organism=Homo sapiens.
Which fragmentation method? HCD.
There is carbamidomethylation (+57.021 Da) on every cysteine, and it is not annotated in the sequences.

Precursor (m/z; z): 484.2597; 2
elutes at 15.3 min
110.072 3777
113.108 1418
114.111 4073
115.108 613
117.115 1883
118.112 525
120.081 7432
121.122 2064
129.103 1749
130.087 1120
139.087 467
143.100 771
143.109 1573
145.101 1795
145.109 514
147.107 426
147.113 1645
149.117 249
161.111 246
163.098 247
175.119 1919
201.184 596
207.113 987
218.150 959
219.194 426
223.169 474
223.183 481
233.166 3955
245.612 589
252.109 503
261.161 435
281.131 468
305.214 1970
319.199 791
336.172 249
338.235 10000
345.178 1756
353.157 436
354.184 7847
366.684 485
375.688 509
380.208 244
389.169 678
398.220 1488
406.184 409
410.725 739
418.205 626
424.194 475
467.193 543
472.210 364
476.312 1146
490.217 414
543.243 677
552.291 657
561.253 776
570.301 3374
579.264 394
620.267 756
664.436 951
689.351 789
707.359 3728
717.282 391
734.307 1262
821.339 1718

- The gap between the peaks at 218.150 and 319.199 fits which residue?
  A difference of 101.049 is observed; it matches threonine (T), residue mass 101.048.

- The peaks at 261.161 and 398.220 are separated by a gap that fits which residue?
  The gap equals 137.059 and corresponds to histidine (H), which has a residue mass of 137.059.

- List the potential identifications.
  FIHGGHTAK - 99%

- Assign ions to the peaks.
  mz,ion
147.113,y1
218.150,y2
319.199,y3
570.301,y6
707.359,y7
354.184,y7++
410.725,y8++
261.161,b2
398.220,b3
375.688,b7++
129.103,y1-H2O
130.087,y1-NH3
552.291,y6-H2O
689.351,y7-H2O
345.178,y7-H2O++
380.208,b3-H2O
366.684,b7-H2O++
233.166,a2
252.109,internal-HGG
353.157,internal-GGHT
389.169,internal-HGGH
110.072,immonium H
120.081,immonium F

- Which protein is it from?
  Histone-binding protein RBBP4 (RBBP4, Q09028), residues 368 to 376; it is shared, with other genes numbering 1.

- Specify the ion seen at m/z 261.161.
  The signal at m/z 261.161 corresponds to b2, namely the first 2 residues (FI), charge 1+.

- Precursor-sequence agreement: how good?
  By calculation the m/z is 484.2591, which means an error of +1.3 ppm.

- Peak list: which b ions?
  b2, b3 and b7.